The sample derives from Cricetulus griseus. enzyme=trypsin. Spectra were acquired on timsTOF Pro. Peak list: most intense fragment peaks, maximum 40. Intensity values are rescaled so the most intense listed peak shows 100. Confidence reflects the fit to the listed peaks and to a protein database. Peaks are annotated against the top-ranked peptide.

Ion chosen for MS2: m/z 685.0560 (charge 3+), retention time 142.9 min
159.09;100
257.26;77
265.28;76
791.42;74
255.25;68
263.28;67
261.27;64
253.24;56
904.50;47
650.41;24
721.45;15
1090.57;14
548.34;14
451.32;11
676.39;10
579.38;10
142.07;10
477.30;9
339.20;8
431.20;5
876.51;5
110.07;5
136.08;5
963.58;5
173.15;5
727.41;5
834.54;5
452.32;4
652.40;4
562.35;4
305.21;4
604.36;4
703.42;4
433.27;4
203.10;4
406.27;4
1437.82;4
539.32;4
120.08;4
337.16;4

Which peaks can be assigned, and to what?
{"451.32": "y1 +K(+304.21)", "579.38": "y2 +Q", "650.41": "y3 +A", "721.45": "y4 +A", "834.54": "y5 +L", "963.58": "y6 +E", "406.27": "b1 +(+304.21)-T", "477.30": "b2 +A", "548.34": "b3 +A", "676.39": "b4 +Q", "791.42": "b5 +D", "904.50": "b6 +L", "1090.57": "b7 +W", "562.35": "y2-NH3", "876.51": "a6", "159.09": "Imm-W", "305.21": "intact tag"}

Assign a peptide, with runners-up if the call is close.
(+304.21)-TAAQDLWELAAQK(+304.21)
Confidence: 99%

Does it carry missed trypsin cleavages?
No, none.

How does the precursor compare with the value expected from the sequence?
Calculation gives m/z 685.0573, hence an error of -1.9 ppm.

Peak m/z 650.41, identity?
It is y3 at m/z 650.41: the last 3 residues (AQK), charge 1+.

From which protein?
Biliverdin reductase A (Blvra, A0A8C2QCP6), residues 104 to 116.